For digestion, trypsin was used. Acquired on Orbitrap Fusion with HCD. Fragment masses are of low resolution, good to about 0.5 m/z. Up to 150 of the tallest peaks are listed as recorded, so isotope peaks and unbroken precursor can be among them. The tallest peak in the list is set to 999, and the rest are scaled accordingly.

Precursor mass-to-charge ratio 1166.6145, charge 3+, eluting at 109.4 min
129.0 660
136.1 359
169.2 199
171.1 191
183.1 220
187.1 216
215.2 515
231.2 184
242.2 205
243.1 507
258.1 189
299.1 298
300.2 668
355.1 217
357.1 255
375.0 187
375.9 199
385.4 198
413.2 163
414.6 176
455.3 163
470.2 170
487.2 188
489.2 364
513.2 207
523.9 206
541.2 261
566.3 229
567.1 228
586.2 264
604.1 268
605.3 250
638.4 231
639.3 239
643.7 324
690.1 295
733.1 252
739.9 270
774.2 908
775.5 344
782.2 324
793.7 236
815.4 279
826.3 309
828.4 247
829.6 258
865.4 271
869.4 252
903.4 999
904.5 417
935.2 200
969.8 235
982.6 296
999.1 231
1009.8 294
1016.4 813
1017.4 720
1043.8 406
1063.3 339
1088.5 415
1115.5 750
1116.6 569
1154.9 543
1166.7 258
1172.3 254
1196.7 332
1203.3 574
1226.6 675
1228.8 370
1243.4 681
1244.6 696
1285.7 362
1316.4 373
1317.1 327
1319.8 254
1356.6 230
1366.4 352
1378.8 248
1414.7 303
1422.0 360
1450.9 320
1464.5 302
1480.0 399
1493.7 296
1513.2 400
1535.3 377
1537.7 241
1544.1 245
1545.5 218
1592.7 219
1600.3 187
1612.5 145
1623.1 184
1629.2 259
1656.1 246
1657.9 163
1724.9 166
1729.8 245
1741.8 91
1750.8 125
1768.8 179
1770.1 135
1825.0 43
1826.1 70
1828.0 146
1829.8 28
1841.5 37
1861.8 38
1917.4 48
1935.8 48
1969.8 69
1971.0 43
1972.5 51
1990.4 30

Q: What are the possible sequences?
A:
- IEGLQNLVNLRELYLSDNGIQVIEGLDNNNK [high]

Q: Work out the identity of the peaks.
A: 903.4 = y8+ | 774.2 = y7+ | 1016.4 = y9+ | 1115.5 = y10+ | 1243.4 = y11+ | 300.2 = b3+ | 129.0 = y1-H2O+ | 1116.6 = y10+ M+1 | 215.2 = a2+ | 243.1 = b2+ | 904.5 = y8+ M+1 | 1316.4 = y23++ | 489.2 = y4+ | 1422.0 = y25++ | 136.1 = Imm-Y | 865.4 = y16++ | 604.1 = y5+ | 586.2 = y5-H2O+ | 541.2 = b5+ | 357.1 = y3-H2O+ | 828.4 = b14++ | 1729.8 = y16+ | 1356.6 = y12+ | 513.2 = a5+ | 375.0 = y3+ | 1600.3 = y28++ | 1768.8 = b15+ | 413.2 = b4+ | 1971.0 = b17+

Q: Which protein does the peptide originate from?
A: Protein phosphatase 1 regulatory subunit 7 (ppp1r7.L, A0A974CW24), residues 266 to 296.